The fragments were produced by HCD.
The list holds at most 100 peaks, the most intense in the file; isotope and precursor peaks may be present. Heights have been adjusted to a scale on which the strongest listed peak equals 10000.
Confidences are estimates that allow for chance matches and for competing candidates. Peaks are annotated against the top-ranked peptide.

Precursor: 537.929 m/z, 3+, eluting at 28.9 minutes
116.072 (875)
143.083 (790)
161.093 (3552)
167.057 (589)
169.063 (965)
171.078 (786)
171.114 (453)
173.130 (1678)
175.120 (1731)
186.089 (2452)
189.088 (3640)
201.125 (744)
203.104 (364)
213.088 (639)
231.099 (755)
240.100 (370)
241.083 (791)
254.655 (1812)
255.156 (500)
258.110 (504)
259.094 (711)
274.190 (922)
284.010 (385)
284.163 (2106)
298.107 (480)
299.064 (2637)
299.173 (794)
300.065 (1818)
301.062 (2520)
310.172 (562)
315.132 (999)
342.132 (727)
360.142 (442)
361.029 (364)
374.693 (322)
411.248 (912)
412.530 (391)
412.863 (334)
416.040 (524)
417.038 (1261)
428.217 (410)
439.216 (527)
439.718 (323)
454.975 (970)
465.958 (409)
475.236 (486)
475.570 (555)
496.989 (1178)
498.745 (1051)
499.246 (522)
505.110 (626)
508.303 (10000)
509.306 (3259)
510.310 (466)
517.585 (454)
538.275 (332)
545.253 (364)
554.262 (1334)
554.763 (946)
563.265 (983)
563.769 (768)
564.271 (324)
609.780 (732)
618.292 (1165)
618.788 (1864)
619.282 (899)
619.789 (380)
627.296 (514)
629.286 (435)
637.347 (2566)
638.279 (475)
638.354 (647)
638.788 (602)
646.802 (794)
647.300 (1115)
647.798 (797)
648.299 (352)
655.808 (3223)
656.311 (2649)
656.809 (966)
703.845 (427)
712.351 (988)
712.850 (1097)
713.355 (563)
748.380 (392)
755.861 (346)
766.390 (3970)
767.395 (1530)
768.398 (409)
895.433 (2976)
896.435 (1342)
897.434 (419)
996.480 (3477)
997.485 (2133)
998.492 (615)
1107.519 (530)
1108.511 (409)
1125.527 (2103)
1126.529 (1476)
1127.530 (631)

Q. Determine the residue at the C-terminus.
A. R, that is, arginine.

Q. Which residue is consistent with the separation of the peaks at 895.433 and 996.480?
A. The difference is 101.047, which corresponds to threonine (T), residue mass 101.048.

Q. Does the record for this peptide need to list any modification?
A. Nope.

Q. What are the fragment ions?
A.
m/z 508.303: y4
m/z 766.390: y6
m/z 189.088: b2
m/z 161.093: a2
m/z 996.480: y8
m/z 509.306: y4 13C
m/z 655.808: y11²⁺
m/z 895.433: y7
m/z 656.311: y11²⁺ 13C
m/z 637.347: y5
m/z 186.089: internal GQ
m/z 997.485: y8 13C
m/z 284.163: b3-H2O
m/z 1125.527: y9
m/z 618.788: y10-NH3²⁺
m/z 254.655: y4²⁺
m/z 175.120: y1
m/z 173.130: internal SL-CO
m/z 767.395: y6 13C
m/z 1126.529: y9 13C
m/z 896.435: y7 13C
m/z 554.262: y9-H2O²⁺
m/z 618.292: y10-H2O²⁺
m/z 647.300: y11-NH3²⁺
m/z 712.850: y12²⁺ 13C
m/z 498.745: y8²⁺
m/z 315.132: internal GQE
m/z 712.351: y12²⁺
m/z 563.265: y9²⁺
m/z 656.809: y11²⁺ 13C2
m/z 554.763: y9-H2O²⁺ 13C
m/z 274.190: y2
m/z 411.248: y3
m/z 647.798: y11-NH3²⁺ 13C
m/z 299.173: internal LGQ
m/z 646.802: y11-H2O²⁺
m/z 241.083: internal EE-H2O
m/z 171.078: b2-H2O
m/z 563.769: y9²⁺ 13C
m/z 231.099: internal ET
m/z 201.125: internal SL
m/z 342.132: internal ETE-H2O
m/z 259.094: internal EE
m/z 638.354: y5 13C
m/z 213.088: internal ET-H2O
m/z 1127.530: y9 13C2
m/z 998.492: y8 13C2
m/z 713.355: y12²⁺ 13C2
m/z 310.172: y5-H2O²⁺
m/z 475.570: y12³⁺ 13C
m/z 1107.519: y9-H2O
m/z 439.216: y7-H2O²⁺
m/z 499.246: y8²⁺ 13C
m/z 627.296: y10²⁺
m/z 258.110: internal QE
m/z 255.156: y4²⁺ 13C
m/z 475.236: y12³⁺
m/z 510.310: y4 13C2
m/z 171.114: internal LG
m/z 360.142: internal ETE
m/z 897.434: y7 13C2
m/z 428.217: internal LGQE
m/z 768.398: y6 13C2
m/z 748.380: y6-H2O
m/z 240.100: internal QE-H2O
m/z 203.104: internal ET-CO
m/z 648.299: y11-NH3²⁺ 13C2
m/z 755.861: y13²⁺
m/z 564.271: y9²⁺ 13C2
m/z 439.718: y7-H2O²⁺ 13C
m/z 374.693: y6-H2O²⁺

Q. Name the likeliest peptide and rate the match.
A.
* TSLGQETEEEPHVR - 0.99